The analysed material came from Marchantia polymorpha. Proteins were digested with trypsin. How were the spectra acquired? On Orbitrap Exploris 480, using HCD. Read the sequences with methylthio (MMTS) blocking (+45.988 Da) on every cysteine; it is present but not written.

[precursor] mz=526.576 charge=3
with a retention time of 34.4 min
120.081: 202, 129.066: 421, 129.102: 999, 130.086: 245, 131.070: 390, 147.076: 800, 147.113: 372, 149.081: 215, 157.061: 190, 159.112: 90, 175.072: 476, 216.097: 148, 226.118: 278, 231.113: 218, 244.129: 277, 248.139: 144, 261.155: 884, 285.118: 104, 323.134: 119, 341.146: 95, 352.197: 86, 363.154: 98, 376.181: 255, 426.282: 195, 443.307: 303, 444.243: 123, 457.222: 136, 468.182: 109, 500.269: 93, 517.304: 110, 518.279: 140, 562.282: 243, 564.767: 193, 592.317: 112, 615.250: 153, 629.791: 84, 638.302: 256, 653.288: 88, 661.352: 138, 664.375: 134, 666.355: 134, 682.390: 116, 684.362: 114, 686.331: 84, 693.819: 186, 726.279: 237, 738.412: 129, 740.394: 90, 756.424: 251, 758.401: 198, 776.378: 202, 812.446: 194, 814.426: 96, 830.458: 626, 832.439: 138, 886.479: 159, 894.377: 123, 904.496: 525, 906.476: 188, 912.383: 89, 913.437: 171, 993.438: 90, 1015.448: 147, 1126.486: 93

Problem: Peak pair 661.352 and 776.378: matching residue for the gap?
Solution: A difference of 115.026 is observed; it matches aspartate (D), residue mass 115.027.

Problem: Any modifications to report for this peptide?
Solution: No modification to report.

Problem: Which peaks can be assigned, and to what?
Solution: 129.102 y1-H2O; 261.155 y2; 147.076 a2; 175.072 b2; 147.113 y1; 244.129 y2-NH3; 638.302 y11 2+; 376.181 y3; 130.086 y1-NH3; 562.282 y5; 120.081 Imm-F; 776.378 y7; 564.767 y10 2+; 157.061 b2-H2O; 693.819 y12-NH3 2+; 913.437 y8; 661.352 y6; 457.222 y8 2+; 468.182 int(TNHD); 285.118 b3-H2O; 629.791 y11-NH3 2+

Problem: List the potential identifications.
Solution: SSQFTNHDVSVDNK
ID confidence: 0.99
Not ruled out: none found

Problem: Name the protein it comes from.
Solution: Elongator complex protein 5 (Mp_7g09690, A0AAF6BXV1), residues 332 to 345 (other genes whose proteins hold it: 1).

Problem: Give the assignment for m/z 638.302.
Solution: The peak at m/z 638.302 is y11 2+: the last 11 residues (FTNHDVSVDNK), charge 2+.

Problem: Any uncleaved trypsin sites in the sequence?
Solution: No, none.

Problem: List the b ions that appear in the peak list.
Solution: b2.